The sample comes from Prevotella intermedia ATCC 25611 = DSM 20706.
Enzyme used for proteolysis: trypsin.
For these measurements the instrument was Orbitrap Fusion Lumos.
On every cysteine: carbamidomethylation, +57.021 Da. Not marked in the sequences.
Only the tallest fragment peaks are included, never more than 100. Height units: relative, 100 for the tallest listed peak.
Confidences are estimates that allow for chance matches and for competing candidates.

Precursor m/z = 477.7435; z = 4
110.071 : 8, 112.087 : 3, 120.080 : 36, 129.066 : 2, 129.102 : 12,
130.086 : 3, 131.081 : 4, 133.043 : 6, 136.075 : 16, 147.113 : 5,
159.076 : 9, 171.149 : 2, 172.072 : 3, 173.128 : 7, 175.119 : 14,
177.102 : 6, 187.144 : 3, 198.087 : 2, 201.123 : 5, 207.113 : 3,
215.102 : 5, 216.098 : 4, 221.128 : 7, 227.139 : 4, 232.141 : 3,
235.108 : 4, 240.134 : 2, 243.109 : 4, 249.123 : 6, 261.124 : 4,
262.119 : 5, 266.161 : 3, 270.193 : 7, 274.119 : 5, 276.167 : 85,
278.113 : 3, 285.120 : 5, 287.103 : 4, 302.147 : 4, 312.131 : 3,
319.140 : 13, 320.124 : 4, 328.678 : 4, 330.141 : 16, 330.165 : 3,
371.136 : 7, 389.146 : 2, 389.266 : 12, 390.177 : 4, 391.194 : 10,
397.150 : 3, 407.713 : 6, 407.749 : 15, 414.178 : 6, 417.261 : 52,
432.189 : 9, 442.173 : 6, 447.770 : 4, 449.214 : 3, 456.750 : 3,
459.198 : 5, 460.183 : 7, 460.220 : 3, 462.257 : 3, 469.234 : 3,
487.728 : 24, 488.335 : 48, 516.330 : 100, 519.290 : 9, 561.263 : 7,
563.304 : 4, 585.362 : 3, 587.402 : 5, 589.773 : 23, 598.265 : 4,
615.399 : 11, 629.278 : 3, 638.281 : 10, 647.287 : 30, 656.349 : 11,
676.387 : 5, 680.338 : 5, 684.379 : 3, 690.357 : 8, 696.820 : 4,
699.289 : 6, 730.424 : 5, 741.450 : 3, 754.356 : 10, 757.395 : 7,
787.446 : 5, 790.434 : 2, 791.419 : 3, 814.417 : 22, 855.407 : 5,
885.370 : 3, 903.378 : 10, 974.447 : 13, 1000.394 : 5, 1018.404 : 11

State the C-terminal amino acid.
Arginine, i.e. R.

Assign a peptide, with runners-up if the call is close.
* RLFVVDGFCGTHKDTR [99%]

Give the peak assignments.
y1 +R 175.119; y2 +T 276.167; y3 +D 391.194; y4 +K 519.290; y5 +H 656.349; y5²⁺ 328.678; y6 +T 757.395; y7 +G 814.417; y7²⁺ 407.713; y8 +C 974.447; y8²⁺ 487.728; y9²⁺ +F 561.263; y10²⁺ +G 589.773; y11²⁺ +D 647.287; y12²⁺ +V 696.820; b2 +RL 270.193; b3 +F 417.261; b4 +V 516.330; b5 +V 615.399; b6 +D 730.424; b7 +G 787.446; y11-H2O²⁺ 638.281; a3 389.266; a4 488.335; a5 587.402; internal GT-CO 131.081; internal GT 159.076; internal VD 215.102; internal HK 266.161; internal DGF 320.124; imm(H) 110.071; imm(R-NH3) 112.087; imm(F) 120.080; imm(C(cam)) 133.043

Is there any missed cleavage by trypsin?
n = 2; after R1 and K13.

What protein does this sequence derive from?
Phosphoenolpyruvate carboxykinase (ATP) (pckA, A0A2D3L7E1), residues 113 to 128.

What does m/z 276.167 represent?
The ion y2 accounts for m/z 276.167: the last 2 residues (TR), charge 1+.